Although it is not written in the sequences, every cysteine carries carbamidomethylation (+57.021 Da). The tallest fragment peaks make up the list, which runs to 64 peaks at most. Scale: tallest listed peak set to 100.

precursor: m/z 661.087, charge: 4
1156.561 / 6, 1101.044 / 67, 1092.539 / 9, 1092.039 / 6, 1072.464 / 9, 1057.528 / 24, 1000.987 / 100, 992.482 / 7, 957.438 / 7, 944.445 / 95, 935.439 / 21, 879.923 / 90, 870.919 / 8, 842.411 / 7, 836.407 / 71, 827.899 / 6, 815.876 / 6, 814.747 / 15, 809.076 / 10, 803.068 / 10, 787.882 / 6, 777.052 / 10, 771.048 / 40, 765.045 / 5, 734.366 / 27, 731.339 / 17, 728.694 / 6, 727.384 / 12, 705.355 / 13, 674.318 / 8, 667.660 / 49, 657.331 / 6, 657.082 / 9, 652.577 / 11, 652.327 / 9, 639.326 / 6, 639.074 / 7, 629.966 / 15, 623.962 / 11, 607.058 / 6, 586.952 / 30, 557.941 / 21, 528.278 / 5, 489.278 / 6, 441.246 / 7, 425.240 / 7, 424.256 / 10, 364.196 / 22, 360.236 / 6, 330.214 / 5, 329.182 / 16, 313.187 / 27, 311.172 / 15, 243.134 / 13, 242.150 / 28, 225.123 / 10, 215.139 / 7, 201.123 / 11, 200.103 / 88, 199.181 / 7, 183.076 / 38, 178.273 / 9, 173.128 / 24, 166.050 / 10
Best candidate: AQLQSIIESPLNFKDDDTHEGRK
Confidence: 99%
Next best: nothing close
Modified residues: none
Formula: C113H181N33O40
Monoisotopic mass: 2640.3144 Da
Explained intensity: 84%
Bond coverage: 17 of 22
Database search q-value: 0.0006
Protein: DNA replication regulator SLD3 (SLD3, P53135)
Location: 614-636
Species: Saccharomyces cerevisiae
Matched peaks:
1000.987 → y17^2
944.445 → y16^2
879.923 → y15^2
200.103 → b2
836.407 → y14^2
1101.044 → y19^2
667.660 → y17^3
183.076 → b2-NH3
586.952 → y15^3
242.150 → internal-QL
313.187 → b3
734.366 → y19^3
173.128 → internal-SI-CO
1057.528 → y18^2
364.196 → y6^2
935.439 → y16-H2O^2
557.941 → y14^3
731.339 → y12^2
329.182 → internal-LQS
814.747 → y21^3
629.966 → y16^3
311.172 → internal-LQS-H2O
705.355 → y18^3
243.134 → y6^3
727.384 → y6
201.123 → internal-SI
777.052 → y20^3
1072.464 → y9
1092.539 → y19-NH3^2
674.318 → y11^2
870.919 → y15-H2O^2
992.482 → y17-NH3^2
842.411 → y7
441.246 → b4
957.438 → y8
827.899 → y14-NH3^2
489.278 → y4
787.882 → y13^2
360.236 → y3
1092.039 → y19-H2O^2
1156.561 → y20-NH3^2
528.278 → b5

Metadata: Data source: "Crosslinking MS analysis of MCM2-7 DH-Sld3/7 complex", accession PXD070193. The specimen is from Saccharomyces cerevisiae. enzyme=trypsin. Analysis was carried out on Orbitrap Fusion Lumos.